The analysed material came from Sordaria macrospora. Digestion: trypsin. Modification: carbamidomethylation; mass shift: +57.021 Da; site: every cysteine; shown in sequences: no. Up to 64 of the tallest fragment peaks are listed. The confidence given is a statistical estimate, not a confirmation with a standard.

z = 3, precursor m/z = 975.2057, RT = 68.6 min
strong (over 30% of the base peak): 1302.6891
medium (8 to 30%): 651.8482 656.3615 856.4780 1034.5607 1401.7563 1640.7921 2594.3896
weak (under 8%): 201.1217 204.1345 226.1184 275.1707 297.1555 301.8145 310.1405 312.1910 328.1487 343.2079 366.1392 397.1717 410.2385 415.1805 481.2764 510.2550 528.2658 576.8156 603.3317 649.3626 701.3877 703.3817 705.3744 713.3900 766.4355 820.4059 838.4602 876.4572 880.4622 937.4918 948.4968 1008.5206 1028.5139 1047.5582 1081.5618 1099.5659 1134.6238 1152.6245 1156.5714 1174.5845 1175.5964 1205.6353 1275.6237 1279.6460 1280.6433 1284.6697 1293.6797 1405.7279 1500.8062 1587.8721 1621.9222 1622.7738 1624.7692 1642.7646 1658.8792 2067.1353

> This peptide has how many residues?
Its length is 29 residues.

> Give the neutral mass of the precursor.
2922.595 Da [(m/z − 1.00728) × 3].

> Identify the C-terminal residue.
K = lysine.

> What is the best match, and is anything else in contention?
TVKPTESIPQAIASVVPGTVKDSITEAGK
ID confidence: 99%
Competing matches: none close

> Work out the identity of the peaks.
m/z 1302.6891: y13
m/z 1401.7563: y14
m/z 856.4780: b8
m/z 651.8482: y13 2+
m/z 656.3615: b6
m/z 1034.5607: y21 2+
m/z 1621.9222: b16
m/z 1658.8792: y17
m/z 1205.6353: y12
m/z 481.2764: internal-PQAIA
m/z 1587.8721: y16
m/z 297.1555: internal-PQA
m/z 820.4059: y8
m/z 1284.6697: y13-H2O
m/z 410.2385: internal-IPQA
m/z 948.4968: y9
m/z 226.1184: internal-PQ
m/z 701.3877: y14 2+
m/z 1152.6245: b11
m/z 528.2658: internal-PTESI
m/z 705.3744: y7
m/z 703.3817: b14-H2O 2+
m/z 1500.8062: y15
m/z 415.1805: internal-PTES
m/z 201.1217: b2
m/z 603.3317: y12 2+
m/z 838.4602: b8-H2O
m/z 275.1707: y3
m/z 1047.5582: y10
m/z 576.8156: b11 2+
m/z 204.1345: y2
m/z 328.1487: internal-PTE
m/z 312.1910: b3-NH3
m/z 1134.6238: y23 2+
m/z 310.1405: internal-PTE-H2O